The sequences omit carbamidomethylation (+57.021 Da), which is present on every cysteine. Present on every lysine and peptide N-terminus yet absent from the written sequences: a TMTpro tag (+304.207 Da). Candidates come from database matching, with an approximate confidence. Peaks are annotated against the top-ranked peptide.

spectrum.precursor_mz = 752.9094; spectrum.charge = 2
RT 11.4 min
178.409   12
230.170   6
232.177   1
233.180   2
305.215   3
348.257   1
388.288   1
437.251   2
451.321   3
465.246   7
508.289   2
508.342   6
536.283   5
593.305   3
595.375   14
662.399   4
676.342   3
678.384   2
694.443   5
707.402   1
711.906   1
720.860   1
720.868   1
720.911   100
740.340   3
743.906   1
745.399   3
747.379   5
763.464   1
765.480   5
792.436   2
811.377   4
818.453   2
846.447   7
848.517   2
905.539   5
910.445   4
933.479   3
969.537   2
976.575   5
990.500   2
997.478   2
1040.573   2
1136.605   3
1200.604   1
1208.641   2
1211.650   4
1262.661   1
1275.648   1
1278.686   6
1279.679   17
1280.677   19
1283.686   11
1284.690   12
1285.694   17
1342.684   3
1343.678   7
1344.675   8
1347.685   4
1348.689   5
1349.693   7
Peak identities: 305.22 = tag ion, 437.25 = a1, 451.32 = y1, 465.25 = b1, 508.29 = a2, 508.34 = y2, 536.28 = b2, 593.31 = b3, 595.38 = y3, 676.34 = b4-CH4SO, 694.44 = y4, 720.91 = prec-CH4SO^2, 740.34 = b4, 743.91 = prec-H2O^2, 747.38 = b5-CH4SO, 765.48 = y5, 811.38 = b5, 846.45 = b6-CH4SO, 848.52 = y6-CH4SO, 905.54 = y7-CH4SO, 910.45 = b6, 933.48 = b7-CH4SO, 969.54 = y7, 976.58 = y8-CH4SO, 990.50 = b8-CH4SO, 997.48 = b7, 1040.57 = y8
Proposed peptide: CAGM[Oxidation]AVSGK, high
Precursor error: +0.5 ppm; Intensity explained: 54%; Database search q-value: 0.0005; Source protein: 3-ketodihydrosphingosine reductase (KDSR, Q06136); Protein's organism: Homo sapiens; Measured neutral mass: 1503.804 Da; Peptide ends: one end was not made by the enzyme; Residues whose order the peaks leave open: none

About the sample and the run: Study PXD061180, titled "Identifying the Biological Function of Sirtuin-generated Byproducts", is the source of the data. The biological material was derived from Homo sapiens. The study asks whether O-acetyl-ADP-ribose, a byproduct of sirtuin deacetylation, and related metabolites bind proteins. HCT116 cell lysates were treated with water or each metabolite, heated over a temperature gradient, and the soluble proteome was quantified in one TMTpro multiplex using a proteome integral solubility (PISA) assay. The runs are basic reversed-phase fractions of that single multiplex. Sample details: strain: HCT116; material: cell lysate; extract: soluble fraction after 48-58 °C heat gradient; multiplexed treatments: water control, O-acetyl-ADP-ribose, ADP-ribose, nicotinamide, NAD, AMP (1 mM each). Proteins were subjected to digestion with trypsin. Instrument: Orbitrap Fusion Lumos, HCD.